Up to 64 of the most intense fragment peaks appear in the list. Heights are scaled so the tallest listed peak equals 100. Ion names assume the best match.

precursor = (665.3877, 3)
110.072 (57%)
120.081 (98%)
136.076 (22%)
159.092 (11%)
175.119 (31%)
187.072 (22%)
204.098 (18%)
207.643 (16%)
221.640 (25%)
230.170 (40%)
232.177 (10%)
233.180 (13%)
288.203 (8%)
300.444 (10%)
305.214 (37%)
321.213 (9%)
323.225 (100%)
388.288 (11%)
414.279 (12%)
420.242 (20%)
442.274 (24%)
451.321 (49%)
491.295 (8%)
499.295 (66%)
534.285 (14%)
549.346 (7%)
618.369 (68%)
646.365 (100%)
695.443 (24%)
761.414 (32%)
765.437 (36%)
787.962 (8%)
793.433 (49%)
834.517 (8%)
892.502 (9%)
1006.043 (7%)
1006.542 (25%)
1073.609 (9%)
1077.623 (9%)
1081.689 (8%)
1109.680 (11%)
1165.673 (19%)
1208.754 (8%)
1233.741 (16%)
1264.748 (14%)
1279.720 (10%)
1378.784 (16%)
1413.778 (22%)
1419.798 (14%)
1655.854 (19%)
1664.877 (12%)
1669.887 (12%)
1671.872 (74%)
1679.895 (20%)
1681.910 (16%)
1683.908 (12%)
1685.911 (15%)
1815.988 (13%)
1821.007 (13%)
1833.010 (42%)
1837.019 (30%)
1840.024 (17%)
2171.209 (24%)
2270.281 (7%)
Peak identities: 451.321 = y1 +K[TMTpro], 695.443 = y3 +PF, 1233.741 = y7, 787.962 = y10^2+ +NLN, 420.242 = b1 +[TMTpro]-N[Deamidated], 534.285 = b2 +N, 761.414 = b4 +LN, 834.517 = y4-NH3, 120.081 = immonium F, 159.092 = immonium W, 305.214 = tag ion
Best candidate: [TMTpro]-N[Deamidated]NLNPVWRPFK[TMTpro] [tentative, 55%]
Observed mass: 1993.141 Da

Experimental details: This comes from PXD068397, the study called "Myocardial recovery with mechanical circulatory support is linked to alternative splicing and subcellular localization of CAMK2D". Species: Homo sapiens. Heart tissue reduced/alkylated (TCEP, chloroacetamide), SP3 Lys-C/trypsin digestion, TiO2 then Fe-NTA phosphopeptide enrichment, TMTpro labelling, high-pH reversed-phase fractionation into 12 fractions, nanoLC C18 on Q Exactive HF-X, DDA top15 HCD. Digest: trypsin. Instrument: Q Exactive HF-X. Note that fragments of known charge are reported as if singly charged.